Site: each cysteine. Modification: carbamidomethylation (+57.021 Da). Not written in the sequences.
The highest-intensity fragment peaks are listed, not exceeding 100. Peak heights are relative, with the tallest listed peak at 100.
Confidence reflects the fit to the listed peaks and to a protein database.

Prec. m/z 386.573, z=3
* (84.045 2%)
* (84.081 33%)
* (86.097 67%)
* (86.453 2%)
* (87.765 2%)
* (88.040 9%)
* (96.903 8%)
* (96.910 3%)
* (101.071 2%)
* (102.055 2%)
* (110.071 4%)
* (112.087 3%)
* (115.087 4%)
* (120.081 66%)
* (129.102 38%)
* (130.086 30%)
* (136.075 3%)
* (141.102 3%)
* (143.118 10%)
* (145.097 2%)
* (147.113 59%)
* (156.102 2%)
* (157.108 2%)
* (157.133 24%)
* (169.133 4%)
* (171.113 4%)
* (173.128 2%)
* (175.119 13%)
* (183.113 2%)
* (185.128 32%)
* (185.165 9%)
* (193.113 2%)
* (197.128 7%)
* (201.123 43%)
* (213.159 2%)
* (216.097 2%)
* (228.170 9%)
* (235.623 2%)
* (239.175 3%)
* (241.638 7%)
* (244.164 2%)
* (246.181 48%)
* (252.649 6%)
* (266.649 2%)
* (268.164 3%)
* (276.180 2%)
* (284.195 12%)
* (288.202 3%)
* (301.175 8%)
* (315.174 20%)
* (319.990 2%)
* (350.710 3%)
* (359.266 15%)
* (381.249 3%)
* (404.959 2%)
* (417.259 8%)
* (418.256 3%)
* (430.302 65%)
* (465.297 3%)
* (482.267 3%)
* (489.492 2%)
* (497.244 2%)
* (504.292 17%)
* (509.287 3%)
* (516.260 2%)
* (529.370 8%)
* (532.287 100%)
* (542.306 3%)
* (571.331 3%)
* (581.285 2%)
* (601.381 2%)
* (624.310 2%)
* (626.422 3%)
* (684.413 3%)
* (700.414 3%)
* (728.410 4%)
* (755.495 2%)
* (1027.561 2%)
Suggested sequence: DIRFPVALVK
Reliability: high, 99%
Molecular formula: C55H92N14O13; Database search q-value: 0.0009; Observed mass: 1156.697 Da; Specificity: one end was not made by the enzyme; Order not fixed by the main ion series: D1-I2
Peak annotations: {"y1": 147.113, "y2": 246.181, "y3": 359.266, "y4": 430.302, "y5": 529.370, "y6": 626.422, "y8²⁺": 465.297, "b3²⁺": 193.113, "b4": 532.287, "b4²⁺": 266.649, "b5²⁺": 315.174, "b6": 728.410, "y1-H2O": 129.102, "y1-NH3": 130.086, "y2-H2O": 228.170, "a1": 88.040, "a2": 201.123, "a4": 504.292, "a6": 700.414, "internal VA-CO": 143.118, "internal AL-CO": 157.133, "internal PV-CO": 169.133, "internal VA": 171.113, "internal AL": 185.128, "internal LV-CO": 185.165, "internal PV": 197.128, "internal LV": 213.159, "internal PVA": 268.164, "internal VAL": 284.195, "internal PVAL": 381.249, "internal IRF": 417.259, "Imm-K-NH3": 84.081, "Imm-L/I": 86.097, "Imm-R-NH3": 112.087, "Imm-F": 120.081}

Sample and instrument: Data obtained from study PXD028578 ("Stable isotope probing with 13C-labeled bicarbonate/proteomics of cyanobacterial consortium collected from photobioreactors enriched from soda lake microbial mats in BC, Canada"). Experimental condition: organism: cyanobacterial consortium (Candidatus Phormidium alkaliphilum with heterotrophic bacteria); material: cell pellet; treatment: 13C-bicarbonate (2% 13C); setting: stirred photobioreactor, 16:8 h light:dark. Protease: trypsin. How were the spectra acquired? On Q Exactive, using HCD.